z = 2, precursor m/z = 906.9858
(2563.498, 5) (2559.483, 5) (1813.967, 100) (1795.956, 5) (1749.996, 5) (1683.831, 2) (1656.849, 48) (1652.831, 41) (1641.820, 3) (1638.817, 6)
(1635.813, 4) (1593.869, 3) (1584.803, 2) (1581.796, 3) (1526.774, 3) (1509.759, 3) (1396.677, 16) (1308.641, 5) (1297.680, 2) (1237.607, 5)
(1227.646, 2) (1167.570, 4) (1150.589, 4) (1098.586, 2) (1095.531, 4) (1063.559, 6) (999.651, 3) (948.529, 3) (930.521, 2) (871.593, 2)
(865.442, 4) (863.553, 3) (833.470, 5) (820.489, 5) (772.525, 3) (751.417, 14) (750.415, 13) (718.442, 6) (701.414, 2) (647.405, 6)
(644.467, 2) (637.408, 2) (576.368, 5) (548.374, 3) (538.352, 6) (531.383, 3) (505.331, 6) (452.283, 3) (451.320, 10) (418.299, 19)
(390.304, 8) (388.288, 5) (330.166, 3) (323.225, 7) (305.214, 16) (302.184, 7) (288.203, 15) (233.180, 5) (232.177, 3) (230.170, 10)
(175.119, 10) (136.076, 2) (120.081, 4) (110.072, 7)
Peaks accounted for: y1 +R 175.12; y2 +I 288.20; y6 750.42; y7 +D 865.44; y9 +TE 1095.53; y11 +AA 1237.61; y12 +A 1308.64; b1 +(tmtpro)-L 418.30; b2 +S 505.33; b3 +A 576.37; b4 +A 647.41; b5 +A 718.44; b7 +TE 948.53; b8 +D 1063.56; b9 +S 1150.59; b7-H2O 930.52; a1 390.30; a3 548.37; imm F 120.08; intact tag 305.21
Proposed sequence: (tmtpro)-LSAAATEDSFVEIR - 0.99
PTMs: a TMTpro tag on the N-terminus; Chemical formula: C73[13C]7H130N18[15N]2O27; Monoisotopic mass: 1811.9590 Da; Share of listed intensity explained: 28%; Backbone bonds with an ion: 10 of 13; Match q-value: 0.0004; Protein match: Optineurin (OPTN, A0A9F2WJP8); Organism: Python bivittatus

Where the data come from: Source species: Python bivittatus. Conditions of this sample: material: heart ventricle tissue; mixed: pooled feeding timepoints (TMT multiplex). Proteins were proteolysed with trypsin. Run on Q Exactive HF-X. The peak lists were processed by MaxQuant, which moves fragments of known charge to their 1+ m/z.